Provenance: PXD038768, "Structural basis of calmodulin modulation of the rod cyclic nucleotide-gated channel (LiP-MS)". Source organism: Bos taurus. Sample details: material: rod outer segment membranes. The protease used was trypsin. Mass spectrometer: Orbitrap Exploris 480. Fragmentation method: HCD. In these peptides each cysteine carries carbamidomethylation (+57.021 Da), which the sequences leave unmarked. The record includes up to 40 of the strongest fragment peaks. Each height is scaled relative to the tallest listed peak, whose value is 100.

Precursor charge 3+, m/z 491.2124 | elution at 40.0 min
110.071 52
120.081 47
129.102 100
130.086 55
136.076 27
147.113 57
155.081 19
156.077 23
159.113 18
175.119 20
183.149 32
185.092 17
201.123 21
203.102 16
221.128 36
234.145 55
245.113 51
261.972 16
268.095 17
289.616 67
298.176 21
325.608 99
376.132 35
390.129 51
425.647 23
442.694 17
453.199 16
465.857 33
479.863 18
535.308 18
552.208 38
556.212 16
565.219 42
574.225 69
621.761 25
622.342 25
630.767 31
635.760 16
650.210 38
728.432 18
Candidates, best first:
- NPLGDDEASTTVSK with a calcium ion in place of two protons (+37.947 Da) (unlocalised) 90%
Protein: Rhodopsin (RHO, P02699)
Position in protein: 326-339
Taxon: Bos taurus
Observed mass: 1470.615 Da
Peak annotations: 147.11 y1 | 234.15 y2 | 535.31 y5 | 622.34 y6 | 574.23 y11++ | 630.77 y12++ | 453.20 y13+++ | 650.21 b6 | 129.10 y1-H2O | 130.09 y1-NH3 | 565.22 y11-H2O++ | 621.76 y12-H2O++